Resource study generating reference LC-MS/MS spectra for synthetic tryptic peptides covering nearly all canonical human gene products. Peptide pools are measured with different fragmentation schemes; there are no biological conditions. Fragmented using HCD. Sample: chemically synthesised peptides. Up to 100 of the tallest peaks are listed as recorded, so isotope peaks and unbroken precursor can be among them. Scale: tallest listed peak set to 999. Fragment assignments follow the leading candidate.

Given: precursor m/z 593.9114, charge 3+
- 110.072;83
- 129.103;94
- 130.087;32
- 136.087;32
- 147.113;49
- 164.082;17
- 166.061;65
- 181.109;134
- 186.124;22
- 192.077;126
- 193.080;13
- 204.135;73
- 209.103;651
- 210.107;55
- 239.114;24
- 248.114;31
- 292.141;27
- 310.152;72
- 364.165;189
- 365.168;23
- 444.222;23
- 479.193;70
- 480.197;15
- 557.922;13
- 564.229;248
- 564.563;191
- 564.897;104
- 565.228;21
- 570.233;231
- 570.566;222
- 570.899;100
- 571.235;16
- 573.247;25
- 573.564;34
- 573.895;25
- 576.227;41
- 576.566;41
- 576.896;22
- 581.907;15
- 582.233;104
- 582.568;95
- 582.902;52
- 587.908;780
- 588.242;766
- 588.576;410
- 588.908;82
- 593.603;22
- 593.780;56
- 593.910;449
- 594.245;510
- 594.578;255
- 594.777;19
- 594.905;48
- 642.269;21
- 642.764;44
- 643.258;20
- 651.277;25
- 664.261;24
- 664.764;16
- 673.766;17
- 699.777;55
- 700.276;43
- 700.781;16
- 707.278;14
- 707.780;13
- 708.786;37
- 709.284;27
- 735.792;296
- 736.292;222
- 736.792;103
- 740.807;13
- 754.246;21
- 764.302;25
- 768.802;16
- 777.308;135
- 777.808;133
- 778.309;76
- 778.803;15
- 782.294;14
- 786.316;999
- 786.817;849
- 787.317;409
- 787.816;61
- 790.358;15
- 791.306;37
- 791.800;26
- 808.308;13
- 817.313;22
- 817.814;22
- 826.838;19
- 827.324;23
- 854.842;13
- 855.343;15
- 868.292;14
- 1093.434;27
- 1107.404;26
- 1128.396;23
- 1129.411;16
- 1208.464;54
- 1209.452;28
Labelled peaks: immonium H = 110.072, y(1)-H2O = 129.103, y(1)-NH3 = 130.087, y(1) = 147.113, a(2) = 181.109, y(2)-H2O = 186.124, y(2) = 204.135, b(2) = 209.103, b(2) 13C = 210.107, int HT = 239.114, b(3)-H2O = 292.141, b(3) = 310.152, y(3) = 364.165, y(3) 13C = 365.168, int TGER = 444.222, y(4) = 479.193, y(4) 13C = 480.197, y(14)(3+) = 570.233, y(14)(3+) 13C = 570.566, y(14)(3+) 13C2 = 570.899, y(14)(3+) 13C3 = 571.235, p-H2O(3+) = 587.908, p-H2O(3+) 13C = 588.242, p-H2O(3+) 13C2 = 588.576, p-H2O(3+) 13C3 = 588.908, p(3+) = 593.910, p(3+) 13C = 594.245, p(3+) 13C2 = 594.578, b(11)-H2O(2+) = 642.269, y(10)(2+) = 642.764, b(11)(2+) = 651.277, b(12)-H2O(2+) = 699.777, b(12)-H2O(2+) 13C = 700.276, b(12)-H2O(2+) 13C2 = 700.781, y(11)(2+) = 707.278, y(11)(2+) 13C = 707.780, b(12)(2+) = 708.786, b(12)(2+) 13C = 709.284, y(12)(2+) = 735.792, y(12)(2+) 13C = 736.292, y(12)(2+) 13C2 = 736.792, y(6) = 754.246, y(13)-H2O(2+) = 777.308, y(13)-H2O(2+) 13C = 777.808, y(13)-H2O(2+) 13C2 = 778.309, y(13)(2+) = 786.316, y(13)(2+) 13C = 786.817, y(13)(2+) 13C2 = 787.317, y(13)(2+) 13C3 = 787.816, b(14)-H2O(2+) = 808.308, b(14)(2+) = 817.313, b(14)(2+) 13C = 817.814, y(14)(2+) = 854.842, y(14)(2+) 13C = 855.343, y(7) = 868.292, y(9) = 1128.396
Proposed peptide: AHTGERPYNC(cam)DDC(cam)GK [firm]
Elemental formula: C70H106N24O27S2 | Precursor mass error: +1.3 ppm | Explained intensity: 83% | Observed mass: 1778.712 Da | Order taken from the database: P7-Y8, C10-D11